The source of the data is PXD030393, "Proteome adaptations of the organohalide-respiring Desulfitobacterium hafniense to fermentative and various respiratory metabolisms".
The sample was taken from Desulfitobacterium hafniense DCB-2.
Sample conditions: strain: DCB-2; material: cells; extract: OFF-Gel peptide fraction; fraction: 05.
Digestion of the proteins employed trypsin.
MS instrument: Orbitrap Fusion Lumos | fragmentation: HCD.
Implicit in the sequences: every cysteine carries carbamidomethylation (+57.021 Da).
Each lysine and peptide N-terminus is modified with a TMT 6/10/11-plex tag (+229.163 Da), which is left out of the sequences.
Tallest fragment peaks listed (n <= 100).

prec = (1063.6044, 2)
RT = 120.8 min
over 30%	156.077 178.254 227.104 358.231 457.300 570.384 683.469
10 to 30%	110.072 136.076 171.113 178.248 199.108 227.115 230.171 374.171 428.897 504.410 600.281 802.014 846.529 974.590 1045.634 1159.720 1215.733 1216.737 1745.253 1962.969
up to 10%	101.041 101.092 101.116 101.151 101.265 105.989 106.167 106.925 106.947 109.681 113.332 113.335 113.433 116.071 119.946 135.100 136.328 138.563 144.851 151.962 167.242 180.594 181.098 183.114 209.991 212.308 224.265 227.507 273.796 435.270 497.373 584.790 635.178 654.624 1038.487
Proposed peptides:
1. QVLIYQALGLPTPEFAH	high
Modified residues: only the fixed ones
Error: +7.9 ppm
Backbone bonds with an ion: 11 of 16
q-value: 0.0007
From protein: Glutamate--tRNA ligase (gltX, Q250Q8)
Termini: one end was not made by the enzyme
What each peak is: y1 (156.077), y2 (227.115), y5 (600.281), b1 (358.231), b2 (457.300), b3 (570.384), b4 (683.469), b5 (846.529), b6 (974.590), b7 (1045.634), b9 (1215.733), internal-LG (171.113), internal-PT-H2O (181.098), internal-PT (199.108), internal-PE (227.104), internal-PEF (374.171), imm(H) (110.072), imm(Y) (136.076), whole tag (230.171)